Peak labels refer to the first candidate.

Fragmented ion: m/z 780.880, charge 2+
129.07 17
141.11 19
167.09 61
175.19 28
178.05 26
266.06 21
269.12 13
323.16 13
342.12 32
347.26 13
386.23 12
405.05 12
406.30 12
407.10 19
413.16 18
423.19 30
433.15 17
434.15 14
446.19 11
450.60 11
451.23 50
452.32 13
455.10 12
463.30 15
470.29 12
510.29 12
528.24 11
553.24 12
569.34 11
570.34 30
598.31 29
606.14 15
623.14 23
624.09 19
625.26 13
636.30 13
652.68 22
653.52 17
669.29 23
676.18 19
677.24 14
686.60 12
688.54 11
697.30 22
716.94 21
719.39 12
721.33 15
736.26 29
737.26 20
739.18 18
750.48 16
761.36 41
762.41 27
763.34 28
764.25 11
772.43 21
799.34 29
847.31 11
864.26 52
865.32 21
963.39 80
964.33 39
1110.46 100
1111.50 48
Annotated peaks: 175.19 is y1 +R | 463.30 is y3 +C(+57.02)Q | 623.14 is y4 +C(+57.02) | 736.26 is y5 +L | 864.26 is y6 +Q | 963.39 is y7 +V | 1110.46 is y8 +F | 716.94 is y11++ +GAH(+57.02) | 451.23 is b4 | 598.31 is b5 +F | 697.30 is b6 +V | 606.14 is y4-NH3 | 847.31 is y6-NH3 | 433.15 is b4-H2O | 423.19 is a4 | 570.34 is a5 | 669.29 is a6 | 452.32 is b4 M+1 | 865.32 is y6 M+1 | 964.33 is y7 M+1 | 1111.50 is y8 M+1
Match: KGAH(+57.02)FVQLC(+57.02)C(+57.02)QR [likely, 70%]
Measured neutral mass: 1559.745 Da

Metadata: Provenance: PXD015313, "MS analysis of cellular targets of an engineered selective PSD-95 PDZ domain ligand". The analysed material came from Rattus norvegicus. The study engineers a paralog-selective ligand for the PDZ domains of PSD-95 by fusing a phage-display-selected fibronectin domain (Xph20) to a PDZ-binding motif (ETWV). Biotinylated Xph20-ETWV, a naive-scaffold fusion (Xph0-ETWV) and a non-binding control (mScarlet-I) were used as baits in pull-downs from rat brain lysate, in triplicate, and bound proteins were identified by LC-MS/MS. Conditions of this sample: strain: Sprague-Dawley; material: brain lysate pull-down; extract: streptavidin pull-down, in-gel tryptic digest. Digestion of the proteins employed trypsin. Run on Orbitrap Fusion Lumos, fragmented with HCD. Low-resolution MS/MS; allow 0.5 m/z on fragment masses.